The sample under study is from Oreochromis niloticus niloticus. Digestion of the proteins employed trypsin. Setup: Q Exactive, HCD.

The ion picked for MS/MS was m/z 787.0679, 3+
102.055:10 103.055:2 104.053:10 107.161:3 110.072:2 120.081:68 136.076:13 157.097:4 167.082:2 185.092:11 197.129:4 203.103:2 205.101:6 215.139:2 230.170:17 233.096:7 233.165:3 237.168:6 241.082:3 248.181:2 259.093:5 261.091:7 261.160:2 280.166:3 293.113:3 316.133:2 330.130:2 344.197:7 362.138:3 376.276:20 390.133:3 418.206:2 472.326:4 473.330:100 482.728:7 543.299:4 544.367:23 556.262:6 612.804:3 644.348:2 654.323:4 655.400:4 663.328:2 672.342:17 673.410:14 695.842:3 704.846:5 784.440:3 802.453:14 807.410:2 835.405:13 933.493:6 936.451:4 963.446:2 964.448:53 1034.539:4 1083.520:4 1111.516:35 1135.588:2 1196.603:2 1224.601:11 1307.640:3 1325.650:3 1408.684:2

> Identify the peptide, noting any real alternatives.
- (+229.16)-PSEEYEFLTTMEEAPK(+229.16)	high, 99%

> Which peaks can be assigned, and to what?
376.28 (y1), 473.33 (y2), 237.17 (y2²⁺), 544.37 (y3), 673.41 (y4), 802.45 (y5), 933.49 (y6), 1034.54 (y7), 1135.59 (y8), 543.30 (b3), 672.34 (b4), 835.41 (b5), 964.45 (b6), 1111.52 (b7), 1224.60 (b8), 1325.65 (b9), 655.40 (y4-H2O), 784.44 (y5-H2O), 1307.64 (b9-H2O), 1408.68 (b10-H2O), 644.35 (a4), 807.41 (a5), 936.45 (a6), 1083.52 (a7), 1196.60 (a8), 185.09 (internal-TT-H2O), 197.13 (internal-LT-H2O), 203.10 (internal-TT), 205.10 (internal-TM-CO), 215.14 (internal-LT), 233.10 (internal-TM), 233.17 (internal-FL-CO), 241.08 (internal-EE-H2O), 259.09 (internal-EE), 261.09 (internal-ME), 261.16 (internal-FL), 293.11 (internal-EY), 330.13 (internal-EEA), 362.14 (internal-TME), 390.13 (internal-MEE), 102.06 (imm(E)), 104.05 (imm(M)), 120.08 (imm(F)), 136.08 (imm(Y)), 230.17 (cleaved tag)

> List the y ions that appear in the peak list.
y1, y2, y3, y4, y5, y6, y7 and y8.

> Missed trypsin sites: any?
It has none.

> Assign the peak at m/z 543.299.
m/z 543.299 is b3: the first 3 residues (PSE), charge 1+.

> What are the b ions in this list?
b3, b4, b5, b6, b7, b8 and b9.